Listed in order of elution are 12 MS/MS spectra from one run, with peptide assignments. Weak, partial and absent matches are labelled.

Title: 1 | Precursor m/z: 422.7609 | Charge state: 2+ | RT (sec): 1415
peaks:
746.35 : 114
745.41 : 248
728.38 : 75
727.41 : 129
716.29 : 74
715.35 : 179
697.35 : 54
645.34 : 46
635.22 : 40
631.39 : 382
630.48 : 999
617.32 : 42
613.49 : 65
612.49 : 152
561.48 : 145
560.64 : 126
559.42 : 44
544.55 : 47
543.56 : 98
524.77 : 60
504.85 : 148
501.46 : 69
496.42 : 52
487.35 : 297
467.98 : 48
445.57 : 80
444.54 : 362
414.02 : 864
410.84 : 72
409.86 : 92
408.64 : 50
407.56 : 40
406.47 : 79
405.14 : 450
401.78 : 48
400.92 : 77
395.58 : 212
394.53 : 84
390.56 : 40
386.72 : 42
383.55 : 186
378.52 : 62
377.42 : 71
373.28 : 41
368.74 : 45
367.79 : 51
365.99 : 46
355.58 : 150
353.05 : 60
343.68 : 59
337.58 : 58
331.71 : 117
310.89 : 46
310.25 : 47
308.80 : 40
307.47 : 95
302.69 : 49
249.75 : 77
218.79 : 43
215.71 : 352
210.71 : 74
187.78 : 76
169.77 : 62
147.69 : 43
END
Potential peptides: {"VDSVIIAK": "more likely than not"}
Fragment assignments: 414.02 is parent-H2O++, 444.54 is y4, 445.57 is y4 iso1, 496.42 is b5-H2O, 543.56 is y5, 544.55 is y5 iso1, 612.49 is y6-H2O, 630.48 is y6, 631.39 is y6 iso1, 745.41 is y7, 746.35 is y7 iso1

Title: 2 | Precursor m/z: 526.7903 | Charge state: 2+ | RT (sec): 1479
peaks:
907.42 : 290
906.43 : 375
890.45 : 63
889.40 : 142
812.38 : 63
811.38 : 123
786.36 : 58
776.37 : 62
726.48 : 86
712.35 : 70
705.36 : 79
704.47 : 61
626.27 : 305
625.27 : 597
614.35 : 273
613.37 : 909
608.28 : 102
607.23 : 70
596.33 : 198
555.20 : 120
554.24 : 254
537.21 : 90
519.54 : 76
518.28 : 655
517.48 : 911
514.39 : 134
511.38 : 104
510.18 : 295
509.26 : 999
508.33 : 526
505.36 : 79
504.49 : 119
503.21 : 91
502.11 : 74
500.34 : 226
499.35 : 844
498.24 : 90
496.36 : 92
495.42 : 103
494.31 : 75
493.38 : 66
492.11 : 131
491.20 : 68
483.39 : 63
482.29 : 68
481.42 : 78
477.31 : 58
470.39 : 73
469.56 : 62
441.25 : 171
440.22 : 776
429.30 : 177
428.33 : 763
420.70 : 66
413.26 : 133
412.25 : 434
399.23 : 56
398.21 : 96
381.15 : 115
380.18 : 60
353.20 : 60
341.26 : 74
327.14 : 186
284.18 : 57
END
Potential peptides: {"DANRPAPRR": "less likely"}
Fragment assignments: 284.18 is b3-NH3, 428.33 is y3, 429.30 is y3 iso1, 499.35 is y4, 500.34 is y4 iso1, 517.48 is parent-H2O++, 537.21 is b5-NH3, 554.24 is b5, 555.20 is b5 iso1, 596.33 is y5, 607.23 is b6-H2O, 608.28 is b6-NH3, 625.27 is b6, 626.27 is b6 iso1, 704.47 is b7-H2O, 705.36 is b7-NH3

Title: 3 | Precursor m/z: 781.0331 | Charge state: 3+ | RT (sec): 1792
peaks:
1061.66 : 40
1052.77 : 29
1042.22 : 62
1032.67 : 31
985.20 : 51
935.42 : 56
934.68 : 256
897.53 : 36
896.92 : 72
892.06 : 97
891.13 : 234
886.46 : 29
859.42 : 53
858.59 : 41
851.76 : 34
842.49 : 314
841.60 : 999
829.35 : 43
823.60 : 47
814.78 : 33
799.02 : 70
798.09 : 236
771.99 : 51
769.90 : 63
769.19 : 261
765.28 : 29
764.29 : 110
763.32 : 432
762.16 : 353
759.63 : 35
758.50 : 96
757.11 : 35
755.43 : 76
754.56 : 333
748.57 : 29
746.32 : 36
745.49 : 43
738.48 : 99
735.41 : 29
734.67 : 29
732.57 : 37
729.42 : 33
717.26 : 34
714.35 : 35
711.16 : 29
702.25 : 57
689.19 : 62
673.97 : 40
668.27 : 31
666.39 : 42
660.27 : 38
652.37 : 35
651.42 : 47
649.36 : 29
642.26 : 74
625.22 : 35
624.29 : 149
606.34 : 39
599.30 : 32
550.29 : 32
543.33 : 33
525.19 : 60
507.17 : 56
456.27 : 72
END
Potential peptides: {"EEGGTSVSSPTPAAAAVAGGSGMHGR": "highly likely"}
Mods: none
Fragment assignments: 660.27 is b7, 738.48 is y25+++, 754.56 is y17++, 758.50 is y8, 759.63 is y8 iso1, 798.09 is y18++, 829.35 is y9, 841.60 is y19++, 891.13 is y20++, 934.68 is y21++

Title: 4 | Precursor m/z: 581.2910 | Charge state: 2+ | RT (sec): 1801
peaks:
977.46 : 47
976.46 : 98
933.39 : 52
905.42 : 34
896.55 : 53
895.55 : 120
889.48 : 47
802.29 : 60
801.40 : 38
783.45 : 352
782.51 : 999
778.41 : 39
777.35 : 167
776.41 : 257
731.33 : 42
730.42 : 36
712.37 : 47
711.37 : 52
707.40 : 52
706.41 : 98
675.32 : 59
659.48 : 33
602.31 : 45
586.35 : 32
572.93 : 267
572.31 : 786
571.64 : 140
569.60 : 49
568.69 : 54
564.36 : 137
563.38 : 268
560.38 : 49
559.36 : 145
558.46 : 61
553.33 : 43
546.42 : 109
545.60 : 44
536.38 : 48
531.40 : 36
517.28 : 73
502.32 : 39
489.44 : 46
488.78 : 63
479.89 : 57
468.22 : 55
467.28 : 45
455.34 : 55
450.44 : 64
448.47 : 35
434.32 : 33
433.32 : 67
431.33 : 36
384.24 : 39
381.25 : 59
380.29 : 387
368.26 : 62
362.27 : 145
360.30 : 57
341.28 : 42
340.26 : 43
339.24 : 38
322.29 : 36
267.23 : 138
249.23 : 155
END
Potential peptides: {"ANSITELEER": "highly likely"}
Mods: none
Fragment assignments: 368.26 is b4-H2O, 433.32 is y3, 546.42 is y4, 572.31 is parent-H2O++, 675.32 is y5, 711.37 is b7-H2O, 776.41 is y6, 777.35 is y6 iso1, 889.48 is y7, 976.46 is y8, 977.46 is y8 iso1

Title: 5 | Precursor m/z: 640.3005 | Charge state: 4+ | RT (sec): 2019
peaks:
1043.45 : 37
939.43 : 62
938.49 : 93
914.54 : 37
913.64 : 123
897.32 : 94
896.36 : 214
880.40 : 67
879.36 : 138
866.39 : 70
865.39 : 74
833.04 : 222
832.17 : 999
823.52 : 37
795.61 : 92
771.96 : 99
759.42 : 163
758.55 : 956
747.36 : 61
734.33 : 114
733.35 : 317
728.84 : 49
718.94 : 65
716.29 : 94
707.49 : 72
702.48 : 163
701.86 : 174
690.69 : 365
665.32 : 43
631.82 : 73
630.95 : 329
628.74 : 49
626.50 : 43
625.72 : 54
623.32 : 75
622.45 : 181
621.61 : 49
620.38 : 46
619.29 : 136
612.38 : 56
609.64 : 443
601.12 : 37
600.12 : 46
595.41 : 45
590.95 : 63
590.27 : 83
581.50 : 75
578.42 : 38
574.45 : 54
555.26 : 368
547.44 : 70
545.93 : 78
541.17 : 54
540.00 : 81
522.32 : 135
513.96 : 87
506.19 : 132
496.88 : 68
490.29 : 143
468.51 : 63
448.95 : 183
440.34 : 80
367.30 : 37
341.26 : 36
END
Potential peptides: {"GKGERPEHMAPPDIFYNEDEAR": "highly likely"}
Mods: none
Fragment assignments: 448.95 is y7++, 490.29 is y4, 506.19 is b14+++, 522.32 is y8++, 555.26 is b15+++, 609.64 is b16+++, 619.29 is y5, 620.38 is y5 iso1, 690.69 is b18+++, 701.86 is b13++, 716.29 is y6-NH3, 733.35 is y6, 734.33 is y6 iso1, 758.55 is b14++, 771.96 is b20+++, 795.61 is b21+++, 832.17 is b15++, 879.36 is y7-NH3, 880.40 is y7-NH3 iso1, 896.36 is y7, 897.32 is y7 iso1, 913.64 is b16++, 1043.45 is y8

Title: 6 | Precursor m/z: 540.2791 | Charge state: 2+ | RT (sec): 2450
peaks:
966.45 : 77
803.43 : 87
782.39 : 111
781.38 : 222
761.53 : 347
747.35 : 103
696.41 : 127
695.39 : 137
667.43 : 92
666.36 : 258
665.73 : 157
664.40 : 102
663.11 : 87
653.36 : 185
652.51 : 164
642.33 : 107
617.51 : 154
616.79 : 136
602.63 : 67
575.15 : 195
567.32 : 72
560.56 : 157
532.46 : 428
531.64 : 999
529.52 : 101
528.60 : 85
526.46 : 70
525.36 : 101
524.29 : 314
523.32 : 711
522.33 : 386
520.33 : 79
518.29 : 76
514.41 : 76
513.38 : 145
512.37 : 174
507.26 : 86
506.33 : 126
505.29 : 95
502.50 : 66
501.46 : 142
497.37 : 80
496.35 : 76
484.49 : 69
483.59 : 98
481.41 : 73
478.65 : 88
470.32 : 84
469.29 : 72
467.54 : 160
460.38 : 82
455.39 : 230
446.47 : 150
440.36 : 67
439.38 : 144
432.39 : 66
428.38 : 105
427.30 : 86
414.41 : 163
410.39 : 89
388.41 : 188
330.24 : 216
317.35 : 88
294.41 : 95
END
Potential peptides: {"LGQDGAPFFK": "more likely than not"}
Fragment assignments: 455.39 is y8++, 520.33 is y4-H2O, 531.64 is parent-H2O++, 666.36 is y6, 667.43 is y6 iso1, 781.38 is y7, 782.39 is y7 iso1, 966.45 is y9

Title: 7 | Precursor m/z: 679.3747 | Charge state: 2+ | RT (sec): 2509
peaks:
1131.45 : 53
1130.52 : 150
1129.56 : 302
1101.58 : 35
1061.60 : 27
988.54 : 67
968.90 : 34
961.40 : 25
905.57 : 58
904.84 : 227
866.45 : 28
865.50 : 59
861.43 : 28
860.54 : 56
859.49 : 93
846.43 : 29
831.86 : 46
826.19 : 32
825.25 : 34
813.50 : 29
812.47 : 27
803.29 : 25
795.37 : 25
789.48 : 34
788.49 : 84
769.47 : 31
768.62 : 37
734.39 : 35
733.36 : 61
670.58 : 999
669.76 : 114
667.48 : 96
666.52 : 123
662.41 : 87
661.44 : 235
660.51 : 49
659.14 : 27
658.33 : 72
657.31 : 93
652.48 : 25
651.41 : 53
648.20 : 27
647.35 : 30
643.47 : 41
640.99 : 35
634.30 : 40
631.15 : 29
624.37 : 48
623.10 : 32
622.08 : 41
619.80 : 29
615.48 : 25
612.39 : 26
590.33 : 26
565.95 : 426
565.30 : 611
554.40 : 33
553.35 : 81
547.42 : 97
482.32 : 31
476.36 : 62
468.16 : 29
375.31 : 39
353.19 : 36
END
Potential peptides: {"QQLEALQATLSR": "almost certain"}
Mods: none
Fragment assignments: 353.19 is b3-NH3, 375.31 is y3, 476.36 is y4, 482.32 is b4-NH3, 547.42 is y5, 553.35 is b5-NH3, 554.40 is b5-NH3 iso1, 657.31 is y6-H2O, 666.52 is b6-NH3, 670.58 is parent-H2O++, 788.49 is y7, 789.48 is y7 iso1, 859.49 is y8, 860.54 is y8 iso1, 865.50 is b8-NH3, 866.45 is b8-NH3 iso1, 988.54 is y9, 1101.58 is y10

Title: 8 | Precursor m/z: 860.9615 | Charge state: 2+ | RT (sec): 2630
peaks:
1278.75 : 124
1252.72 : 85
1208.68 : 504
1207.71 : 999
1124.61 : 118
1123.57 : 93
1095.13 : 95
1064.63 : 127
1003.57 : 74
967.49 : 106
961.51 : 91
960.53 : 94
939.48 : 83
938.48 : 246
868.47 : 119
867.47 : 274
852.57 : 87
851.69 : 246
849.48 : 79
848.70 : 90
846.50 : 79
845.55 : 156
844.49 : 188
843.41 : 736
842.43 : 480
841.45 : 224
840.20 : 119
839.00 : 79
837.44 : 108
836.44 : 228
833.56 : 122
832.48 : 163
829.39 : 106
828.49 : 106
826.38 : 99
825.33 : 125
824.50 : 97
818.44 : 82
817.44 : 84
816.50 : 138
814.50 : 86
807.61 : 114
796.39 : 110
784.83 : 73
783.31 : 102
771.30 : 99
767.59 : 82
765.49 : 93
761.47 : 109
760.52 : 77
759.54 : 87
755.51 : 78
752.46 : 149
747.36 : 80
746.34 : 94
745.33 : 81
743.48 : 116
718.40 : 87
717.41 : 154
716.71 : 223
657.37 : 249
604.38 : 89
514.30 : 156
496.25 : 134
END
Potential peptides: {"AQAATAPTAAPLPGWAAR": "highly likely"}
Mods: none
Fragment assignments: 496.25 is b6-H2O, 514.30 is b6, 604.38 is y12++, 657.37 is y6, 752.46 is y7-H2O, 755.51 is a9, 761.47 is y16++, 765.49 is b9-H2O, 836.44 is b10-H2O, 867.47 is y8, 868.47 is y8 iso1, 938.48 is y9, 939.48 is y9 iso1, 1064.63 is b12, 1207.71 is y12, 1208.68 is y12 iso1, 1278.75 is y13

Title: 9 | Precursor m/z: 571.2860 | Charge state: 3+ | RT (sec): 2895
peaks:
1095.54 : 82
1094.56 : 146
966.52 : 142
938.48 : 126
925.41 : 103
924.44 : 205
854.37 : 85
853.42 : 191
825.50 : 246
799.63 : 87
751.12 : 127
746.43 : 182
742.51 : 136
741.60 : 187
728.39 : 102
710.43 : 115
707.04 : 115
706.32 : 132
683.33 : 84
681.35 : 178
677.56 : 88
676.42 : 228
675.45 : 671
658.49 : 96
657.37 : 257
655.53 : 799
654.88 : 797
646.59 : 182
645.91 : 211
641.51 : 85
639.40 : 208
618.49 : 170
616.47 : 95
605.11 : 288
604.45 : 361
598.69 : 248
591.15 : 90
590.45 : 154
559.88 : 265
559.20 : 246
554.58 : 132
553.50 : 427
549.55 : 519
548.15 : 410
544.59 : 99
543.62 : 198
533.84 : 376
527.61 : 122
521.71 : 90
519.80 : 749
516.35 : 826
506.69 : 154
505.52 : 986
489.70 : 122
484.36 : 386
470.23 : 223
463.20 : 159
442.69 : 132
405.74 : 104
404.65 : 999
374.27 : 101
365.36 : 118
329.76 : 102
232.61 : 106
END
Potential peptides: {"IDDHMGIAIAGLTGDGR": "almost certain"}
Mods: none
Fragment assignments: 404.65 is y4, 405.74 is y4 iso1, 505.52 is y5, 506.69 is y5 iso1, 533.84 is y16+++, 548.15 is b11++, 604.45 is b12++, 616.47 is y13++, 618.49 is y6, 654.88 is b13++, 675.45 is y7, 676.42 is y7 iso1, 746.43 is y8, 853.42 is b8, 854.37 is b8 iso1, 966.52 is b9, 1094.56 is b11, 1095.54 is b11 iso1

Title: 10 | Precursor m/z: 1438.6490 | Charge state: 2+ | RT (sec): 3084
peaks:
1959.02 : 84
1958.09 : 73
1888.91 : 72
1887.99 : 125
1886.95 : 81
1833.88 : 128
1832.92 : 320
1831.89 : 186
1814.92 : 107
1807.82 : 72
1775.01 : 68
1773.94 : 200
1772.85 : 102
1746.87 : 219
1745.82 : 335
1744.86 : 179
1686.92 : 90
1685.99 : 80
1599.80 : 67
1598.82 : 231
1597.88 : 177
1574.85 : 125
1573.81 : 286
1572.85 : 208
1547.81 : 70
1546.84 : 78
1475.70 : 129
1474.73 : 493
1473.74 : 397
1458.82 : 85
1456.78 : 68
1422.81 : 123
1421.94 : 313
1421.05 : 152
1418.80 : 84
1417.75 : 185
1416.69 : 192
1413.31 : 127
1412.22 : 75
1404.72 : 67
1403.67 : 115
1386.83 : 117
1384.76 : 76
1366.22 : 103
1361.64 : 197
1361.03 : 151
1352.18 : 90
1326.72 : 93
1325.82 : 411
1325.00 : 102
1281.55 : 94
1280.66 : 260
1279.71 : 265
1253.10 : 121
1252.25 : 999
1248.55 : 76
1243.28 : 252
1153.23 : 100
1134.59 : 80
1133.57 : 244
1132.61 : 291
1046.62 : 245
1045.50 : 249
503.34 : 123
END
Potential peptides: none found

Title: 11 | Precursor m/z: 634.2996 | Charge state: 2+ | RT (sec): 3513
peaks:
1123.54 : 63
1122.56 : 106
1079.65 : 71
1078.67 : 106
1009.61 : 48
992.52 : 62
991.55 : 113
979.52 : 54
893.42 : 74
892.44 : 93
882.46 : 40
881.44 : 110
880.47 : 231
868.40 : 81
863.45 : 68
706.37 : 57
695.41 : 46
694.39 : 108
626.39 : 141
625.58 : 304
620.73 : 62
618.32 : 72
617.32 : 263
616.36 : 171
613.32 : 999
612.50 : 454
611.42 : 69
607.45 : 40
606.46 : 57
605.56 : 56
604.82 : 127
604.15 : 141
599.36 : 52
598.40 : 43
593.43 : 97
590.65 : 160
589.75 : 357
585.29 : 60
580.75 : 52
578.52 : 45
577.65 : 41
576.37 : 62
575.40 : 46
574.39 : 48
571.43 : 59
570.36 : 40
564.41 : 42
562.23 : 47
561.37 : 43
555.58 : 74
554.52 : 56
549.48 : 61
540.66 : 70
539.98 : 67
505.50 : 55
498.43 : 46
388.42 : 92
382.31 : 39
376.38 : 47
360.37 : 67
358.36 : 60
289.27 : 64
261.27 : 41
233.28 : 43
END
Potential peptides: none found

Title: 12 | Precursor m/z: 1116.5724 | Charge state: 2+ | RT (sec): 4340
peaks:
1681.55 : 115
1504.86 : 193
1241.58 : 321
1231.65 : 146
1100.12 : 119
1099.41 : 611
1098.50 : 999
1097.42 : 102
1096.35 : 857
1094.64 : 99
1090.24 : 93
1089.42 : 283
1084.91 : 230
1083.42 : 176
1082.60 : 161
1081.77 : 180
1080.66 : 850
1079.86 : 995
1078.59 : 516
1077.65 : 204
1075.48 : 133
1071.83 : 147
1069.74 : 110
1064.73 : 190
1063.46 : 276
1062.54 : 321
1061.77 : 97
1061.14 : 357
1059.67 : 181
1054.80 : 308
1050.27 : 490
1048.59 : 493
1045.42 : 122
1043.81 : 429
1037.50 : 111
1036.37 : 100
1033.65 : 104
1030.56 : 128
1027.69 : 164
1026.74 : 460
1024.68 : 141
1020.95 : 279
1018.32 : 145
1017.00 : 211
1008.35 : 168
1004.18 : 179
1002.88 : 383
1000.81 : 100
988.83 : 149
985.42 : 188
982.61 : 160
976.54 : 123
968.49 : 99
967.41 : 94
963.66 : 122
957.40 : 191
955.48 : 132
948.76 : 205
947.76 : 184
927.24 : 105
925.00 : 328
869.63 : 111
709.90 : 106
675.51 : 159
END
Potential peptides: not identified

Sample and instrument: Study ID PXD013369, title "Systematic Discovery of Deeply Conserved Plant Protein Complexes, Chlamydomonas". organism=Chlamydomonas reinhardtii. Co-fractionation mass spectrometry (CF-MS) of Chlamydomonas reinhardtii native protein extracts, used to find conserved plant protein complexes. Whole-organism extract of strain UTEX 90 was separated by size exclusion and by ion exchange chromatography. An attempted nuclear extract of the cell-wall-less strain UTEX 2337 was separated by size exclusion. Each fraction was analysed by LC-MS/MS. Native lysis (liquid N2 grinding, freeze-thaw, NP40 buffer, sonication) or CelLytic PN nuclear extraction; SEC (BioSep-SEC-s4000) or mixed-bed ion exchange (PolyWAX-PolyWAX-PolyCAT); trypsin digestion (SP3 or in solution); C18 desalting; 75 min topspeed CID LC-MS/MS on Orbitrap Fusion or Fusion Lumos. Recorded for this sample: run type: fraction series; material: whole cells; fraction: 50. Digestion: trypsin. The experiment used CID for fragmentation. The fragment scans are low resolution (about ±0.5 m/z).